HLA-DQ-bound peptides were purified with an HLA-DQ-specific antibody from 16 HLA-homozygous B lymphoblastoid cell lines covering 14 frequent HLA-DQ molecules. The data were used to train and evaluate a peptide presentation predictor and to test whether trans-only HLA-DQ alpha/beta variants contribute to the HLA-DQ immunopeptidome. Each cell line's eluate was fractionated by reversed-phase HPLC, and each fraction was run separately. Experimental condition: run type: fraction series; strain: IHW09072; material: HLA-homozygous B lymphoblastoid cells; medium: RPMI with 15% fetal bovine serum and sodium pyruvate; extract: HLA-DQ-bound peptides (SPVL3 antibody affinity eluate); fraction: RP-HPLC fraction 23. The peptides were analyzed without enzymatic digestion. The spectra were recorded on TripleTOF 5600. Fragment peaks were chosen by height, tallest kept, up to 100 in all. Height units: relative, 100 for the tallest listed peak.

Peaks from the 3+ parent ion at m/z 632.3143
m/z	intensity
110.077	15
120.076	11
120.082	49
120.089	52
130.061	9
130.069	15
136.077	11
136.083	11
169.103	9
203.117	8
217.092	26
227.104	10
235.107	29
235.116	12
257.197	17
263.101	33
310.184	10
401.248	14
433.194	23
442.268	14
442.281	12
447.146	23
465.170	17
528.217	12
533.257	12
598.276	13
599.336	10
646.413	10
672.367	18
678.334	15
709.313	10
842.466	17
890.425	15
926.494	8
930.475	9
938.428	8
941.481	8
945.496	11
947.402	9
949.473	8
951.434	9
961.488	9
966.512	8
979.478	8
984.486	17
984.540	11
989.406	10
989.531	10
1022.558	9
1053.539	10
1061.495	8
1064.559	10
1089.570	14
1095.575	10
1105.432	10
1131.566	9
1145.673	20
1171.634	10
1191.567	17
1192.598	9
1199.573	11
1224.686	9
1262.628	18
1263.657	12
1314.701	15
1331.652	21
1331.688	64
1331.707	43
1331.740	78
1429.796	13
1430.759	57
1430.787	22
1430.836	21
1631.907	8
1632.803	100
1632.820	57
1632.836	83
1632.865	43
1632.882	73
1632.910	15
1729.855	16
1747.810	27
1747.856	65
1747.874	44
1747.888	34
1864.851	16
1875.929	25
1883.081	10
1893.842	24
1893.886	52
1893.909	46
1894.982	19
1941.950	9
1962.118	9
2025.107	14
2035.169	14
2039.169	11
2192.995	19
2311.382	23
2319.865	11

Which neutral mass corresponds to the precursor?
Neutral mass = 3 × (m/z − 1.00728) = 1893.921 Da.

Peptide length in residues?
The peptide is 17 residues long.

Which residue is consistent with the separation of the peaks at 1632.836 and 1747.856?
Spacing 115.020 -> aspartate (D), residue mass 115.027.

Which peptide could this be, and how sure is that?
FDSDVGEFRAVTELGRP
Match confidence: 0.99

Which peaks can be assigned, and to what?
- immonium F, 120.082
- a2, 235.107
- b2, 263.101
- y4, 442.281
- b4-H2O, 447.146
- b4, 465.170
- y6, 672.367
- y8, 842.466
- b16++, 890.425
- y12-NH3, 1314.701
- y12, 1331.707
- y13, 1430.787
- y15, 1632.836
- y16-H2O, 1729.855
- y16, 1747.856